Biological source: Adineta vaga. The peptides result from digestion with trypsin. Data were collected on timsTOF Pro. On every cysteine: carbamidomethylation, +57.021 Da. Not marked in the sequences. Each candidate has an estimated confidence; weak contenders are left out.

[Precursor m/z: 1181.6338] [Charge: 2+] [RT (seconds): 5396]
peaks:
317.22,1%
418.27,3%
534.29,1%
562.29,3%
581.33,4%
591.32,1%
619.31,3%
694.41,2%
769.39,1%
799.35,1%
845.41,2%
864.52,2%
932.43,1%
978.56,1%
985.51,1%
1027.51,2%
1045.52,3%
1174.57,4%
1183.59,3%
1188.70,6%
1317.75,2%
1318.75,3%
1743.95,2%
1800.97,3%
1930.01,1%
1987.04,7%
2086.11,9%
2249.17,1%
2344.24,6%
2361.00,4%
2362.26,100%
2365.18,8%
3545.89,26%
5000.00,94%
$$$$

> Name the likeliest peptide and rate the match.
{"IYVGEGPESIEPLNGLLYTGLK": "99%"}

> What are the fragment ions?
  317.22 y3
  418.27 y4
  581.33 y5
  694.41 y6
  864.52 y8
  978.56 y9
  1188.70 y11
  1317.75 y12
  1743.95 y16
  1800.97 y17
  1930.01 y18
  1987.04 y19
  2086.11 y20
  2249.17 y21
  562.29 b5
  619.31 b6
  845.41 b8
  932.43 b9
  1045.52 b10
  1174.57 b11
  985.51 y19-NH3^2+
  1027.51 b10-H2O
  534.29 a5
  2362.26 prec